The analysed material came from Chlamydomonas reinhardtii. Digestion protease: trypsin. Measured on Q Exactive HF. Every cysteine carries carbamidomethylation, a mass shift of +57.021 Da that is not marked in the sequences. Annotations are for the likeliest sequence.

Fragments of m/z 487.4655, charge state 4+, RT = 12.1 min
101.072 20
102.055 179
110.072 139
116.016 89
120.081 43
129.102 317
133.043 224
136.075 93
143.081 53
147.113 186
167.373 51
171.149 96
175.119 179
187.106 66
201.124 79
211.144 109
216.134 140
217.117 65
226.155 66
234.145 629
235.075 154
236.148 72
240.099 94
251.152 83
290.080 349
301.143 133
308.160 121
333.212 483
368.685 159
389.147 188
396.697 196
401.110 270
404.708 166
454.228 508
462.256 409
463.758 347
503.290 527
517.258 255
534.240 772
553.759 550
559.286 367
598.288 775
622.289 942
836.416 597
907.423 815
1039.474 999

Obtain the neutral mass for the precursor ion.
From (m/z − 1.00728) × 4 we get 1945.833 Da.

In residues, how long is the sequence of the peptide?
The peptide is 16 residues long.

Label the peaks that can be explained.
- y1, 147.11
- y2, 234.15
- y3, 333.21
- y4, 462.26
- y5, 622.29
- b2, 235.08
- b7, 836.42
- b8 2+, 454.23
- b9 2+, 534.24
- y1-H2O, 129.10
- y2-H2O, 216.13
- y2-NH3, 217.12
- internal CEV, 389.15
- immonium E, 102.06
- immonium H, 110.07
- immonium C(cam), 133.04

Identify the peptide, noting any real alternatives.
SM(+15.99)LHIHTACEECEVSK - 99%

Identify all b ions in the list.
b2, b7, b8 and b9.

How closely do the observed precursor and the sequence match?
Expected m/z 487.4656; deviation -0.2 ppm.

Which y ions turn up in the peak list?
y1, y2, y3, y4 and y5.